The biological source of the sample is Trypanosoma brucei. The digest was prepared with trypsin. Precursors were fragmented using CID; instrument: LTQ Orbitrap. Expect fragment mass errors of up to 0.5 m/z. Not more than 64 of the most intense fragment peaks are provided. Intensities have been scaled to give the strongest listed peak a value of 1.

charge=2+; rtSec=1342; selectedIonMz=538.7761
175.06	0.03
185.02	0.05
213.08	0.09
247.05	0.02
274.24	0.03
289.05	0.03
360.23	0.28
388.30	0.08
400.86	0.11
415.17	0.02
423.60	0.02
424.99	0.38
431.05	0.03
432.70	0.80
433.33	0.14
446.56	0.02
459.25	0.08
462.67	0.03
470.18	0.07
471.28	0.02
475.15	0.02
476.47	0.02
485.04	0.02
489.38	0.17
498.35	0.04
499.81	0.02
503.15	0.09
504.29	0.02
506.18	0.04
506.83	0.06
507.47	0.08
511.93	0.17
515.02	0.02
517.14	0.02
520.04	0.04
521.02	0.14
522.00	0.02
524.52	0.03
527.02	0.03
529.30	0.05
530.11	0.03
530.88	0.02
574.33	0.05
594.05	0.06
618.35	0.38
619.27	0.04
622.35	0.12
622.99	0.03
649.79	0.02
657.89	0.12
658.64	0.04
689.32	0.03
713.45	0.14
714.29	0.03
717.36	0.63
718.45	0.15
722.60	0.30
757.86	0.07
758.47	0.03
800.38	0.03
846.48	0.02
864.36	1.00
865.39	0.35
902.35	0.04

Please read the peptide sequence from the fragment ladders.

The precursor appears at m/z 538.7761 with charge 2+; its neutral mass is 1075.538 Da.

y series, reading in from the C-terminus, initial value water plus a proton (19.018):
y1 175.06: +156.04 = R
y2 274.24: +99.18 = V
y3 388.30: +114.06 = N
y4 503.15: +114.85 = D
y5 618.35: +115.20 = D
y6 717.36: +99.01 = V
y7 864.36: +147.00 = perhaps F, or M(+15.99)
From the last y ion up to MH+: 212.18 = a gap that may be D + P, or L/I + V (this step gives no order)

Stepping through the b ions from the N-terminus, beginning from a proton (1.007):
b2 213.08: +212.07 = a gap that may be D + P, or L/I + V (this step gives no order)
b3 360.23: +147.15 = perhaps F, or M(+15.99)
b4 459.25: +99.02 = V
b5 574.33: +115.08 = D
b6 689.32: +114.99 = D
b8 902.35: +213.03 = a gap that may be G + R, or N + V (this step gives no order)
Gap between the last b ion and the whole peptide (MH+, less water): 156.18 = R

That gives [gap 212.07][gap 147.15]VDDNVR; these steps do not settle the rest.

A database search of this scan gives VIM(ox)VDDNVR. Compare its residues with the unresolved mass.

- VI: calculated 212.152, observed 212.07
- M(ox): calculated 147.035, observed 147.15
The peptide's calculated mass is 1075.533 Da.

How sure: 99%
Fragment annotation: y7 (864.36), y7++ (432.70), y6 (717.36), y5 (618.35), y7 iso1 (865.39), b3 (360.23), y8++ (489.38), y6 iso1 (718.45), b2 (213.08), y4 (503.15), b4 (459.25), y3 (388.30), b5 (574.33), b8 (902.35), y5 iso1 (619.27), b6 (689.32), y1 (175.06), y2 (274.24), y4 iso1 (504.29)